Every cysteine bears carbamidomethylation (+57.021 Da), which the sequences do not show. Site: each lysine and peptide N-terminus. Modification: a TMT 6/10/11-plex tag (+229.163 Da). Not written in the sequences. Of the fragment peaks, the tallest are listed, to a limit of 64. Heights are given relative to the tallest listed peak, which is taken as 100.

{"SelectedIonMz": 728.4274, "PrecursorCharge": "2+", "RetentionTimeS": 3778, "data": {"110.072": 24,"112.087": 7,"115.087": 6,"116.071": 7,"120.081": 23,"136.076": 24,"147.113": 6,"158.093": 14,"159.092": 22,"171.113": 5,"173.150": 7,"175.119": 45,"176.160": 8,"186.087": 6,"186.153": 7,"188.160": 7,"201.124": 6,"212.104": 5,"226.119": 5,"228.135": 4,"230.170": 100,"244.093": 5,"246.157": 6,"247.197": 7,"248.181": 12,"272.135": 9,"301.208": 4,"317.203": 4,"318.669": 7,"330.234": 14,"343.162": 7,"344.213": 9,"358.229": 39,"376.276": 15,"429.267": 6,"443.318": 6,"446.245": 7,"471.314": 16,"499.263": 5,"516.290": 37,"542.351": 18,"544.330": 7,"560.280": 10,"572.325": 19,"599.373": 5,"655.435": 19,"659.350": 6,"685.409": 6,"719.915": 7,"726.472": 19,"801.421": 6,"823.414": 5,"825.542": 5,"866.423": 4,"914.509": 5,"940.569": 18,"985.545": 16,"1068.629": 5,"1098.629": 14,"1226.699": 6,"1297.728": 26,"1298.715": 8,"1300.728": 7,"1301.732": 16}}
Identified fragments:
112.09,Imm-R-NH3
158.09,y1-NH3
175.12,y1
230.17,intact tag
272.14,y2-NH3
330.23,a1
343.16,int VDQ
358.23,b1
443.32,a2
471.31,b2
499.26,y4-NH3
516.29,y4
542.35,b3
655.44,b4
719.92,parent-NH3++
726.47,b5
801.42,y7
825.54,b6
914.51,y8
940.57,b7
985.55,y9
1068.63,b8
1098.63,y10
Sequence: QLALAVDQVNR
Conf.: firm
Formula: C60[13C]4H111N18[15N]O19
Share of listed intensity explained: 53%
Cleavages seen: 9 of 10
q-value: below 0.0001
Neutral mass: 1454.840 Da
Residues the ladder does not order: V9-N10

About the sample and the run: The origin of the sample is Drosophila melanogaster. The sample: extract: iPOND streptavidin pull-down of EdU-labelled nascent chromatin; multiplexed conditions: EdU pulse and thymidine chase replicates. Protease: trypsin. Acquired with HCD fragmentation.